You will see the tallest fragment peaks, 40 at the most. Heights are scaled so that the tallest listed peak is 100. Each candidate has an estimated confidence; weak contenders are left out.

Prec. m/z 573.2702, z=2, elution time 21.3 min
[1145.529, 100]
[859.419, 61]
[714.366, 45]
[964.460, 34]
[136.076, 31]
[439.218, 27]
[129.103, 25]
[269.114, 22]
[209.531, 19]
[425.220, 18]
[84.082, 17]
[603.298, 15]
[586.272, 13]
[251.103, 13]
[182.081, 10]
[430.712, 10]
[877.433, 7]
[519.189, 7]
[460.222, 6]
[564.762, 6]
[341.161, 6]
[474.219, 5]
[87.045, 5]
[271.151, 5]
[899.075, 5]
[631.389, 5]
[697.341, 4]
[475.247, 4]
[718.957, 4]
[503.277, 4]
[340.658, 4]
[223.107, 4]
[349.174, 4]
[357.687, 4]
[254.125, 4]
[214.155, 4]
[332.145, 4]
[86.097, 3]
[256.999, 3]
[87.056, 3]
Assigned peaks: y1 +Y 182.081, y2 +S 269.114, b2 +NR 271.151, b5 +SNN 586.272, b6 +K 714.366, b6^2 357.687, b7 +Y 877.433, b7^2 439.218, b8 +S 964.460, y2-H2O 251.103, b2-NH3 254.125, b3-NH3 341.161, b6-NH3 697.341, b6-NH3^2 349.174, b7-H2O 859.419, b8-NH3^2 474.219, a1 87.056, parent-NH3^2 564.762, parent 1145.529, imm K-NH3 84.082, imm Y 136.076
Putative peptide: NRSNNKYSY
Match confidence: secure, 99%
Modified residues: none | Calculated monoisotopic mass: 1144.5261 Da | Precursor mass error: -0.3 ppm | Intensity explained: 74% | Cleavages seen: 5 of 8 | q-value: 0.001 | Observed mass: 1144.526 Da

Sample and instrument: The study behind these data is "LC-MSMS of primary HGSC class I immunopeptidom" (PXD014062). The specimen is from Homo sapiens. Tumor homogenized in CHAPS lysis buffer; MHC class I peptides immunoprecipitated with W6/32 antibody beads, dried; nano-LC C18 56-min gradient on Q Exactive HF, data-dependent top-20 MS/MS. Sample details: material: ovarian tumor tissue; clinical group: high-grade serous ovarian carcinoma; extract: MHC class I immunoprecipitated peptides (W6/32). The workflow contained no protease digestion step. Acquisition was done on Q Exactive HF.